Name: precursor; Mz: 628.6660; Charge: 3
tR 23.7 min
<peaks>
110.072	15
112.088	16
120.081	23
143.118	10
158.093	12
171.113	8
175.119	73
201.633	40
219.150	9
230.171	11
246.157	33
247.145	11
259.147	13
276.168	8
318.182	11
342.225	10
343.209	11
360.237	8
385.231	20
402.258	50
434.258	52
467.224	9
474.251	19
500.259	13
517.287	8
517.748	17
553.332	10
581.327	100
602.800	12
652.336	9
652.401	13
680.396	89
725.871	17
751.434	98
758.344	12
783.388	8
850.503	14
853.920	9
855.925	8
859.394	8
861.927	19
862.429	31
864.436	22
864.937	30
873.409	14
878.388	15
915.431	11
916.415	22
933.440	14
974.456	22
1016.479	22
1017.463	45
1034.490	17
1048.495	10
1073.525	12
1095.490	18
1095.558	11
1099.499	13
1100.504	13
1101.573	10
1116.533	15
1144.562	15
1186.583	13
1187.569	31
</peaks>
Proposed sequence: (+304.21)-EFVAVTGTEEDRAR [near certain, 99%]
PTMs: a TMTpro tag on the N-terminus
Formula: C74[13C]7H131N21[15N]2O28
Calculated mass: 1882.9709 Da
Explained intensity: 73%
Bond coverage: 10 of 13
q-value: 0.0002
Protein match: NSFL1 cofactor p47 (Nsfl1c, Q9CZ44)
Protein positions: 11-24
Matched peaks: imm R-NH3 (112.09) | imm F (120.08) | internal VA-CO (143.12) | y1-NH3 (158.09) | internal VA (171.11) | y1 (175.12) | y3²⁺ (201.63) | internal FV-CO (219.15) | y2 (246.16) | internal FV (247.15) | y4²⁺ (259.15) | internal FVA (318.18) | y3-NH3 (385.23) | y3 (402.26) | b1 (434.26) | y8²⁺ (467.22) | y4-NH3 (500.26) | y4 (517.29) | y9²⁺ (517.75) | a2 (553.33) | b2 (581.33) | y11²⁺ (602.80) | y12²⁺ (652.34) | a3 (652.40) | b3 (680.40) | y13²⁺ (725.87) | b4 (751.43) | y6-NH3 (758.34) | b5 (850.50) | y7-NH3 (859.39) | y8-H2O (915.43) | y8-NH3 (916.42) | y8 (933.44) | y9-H2O (1016.48) | y9-NH3 (1017.46) | y9 (1034.49) | y10-NH3 (1116.53) | y11-H2O (1186.58) | y11-NH3 (1187.57)

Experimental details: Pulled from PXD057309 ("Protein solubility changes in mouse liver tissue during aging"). The sample comes from Mus musculus. Sample conditions: run type: fraction series; material: liver; fraction: 22. For digestion, trypsin was used. The mass spectrometer used was Orbitrap Exploris 480, with HCD as the fragmentation method.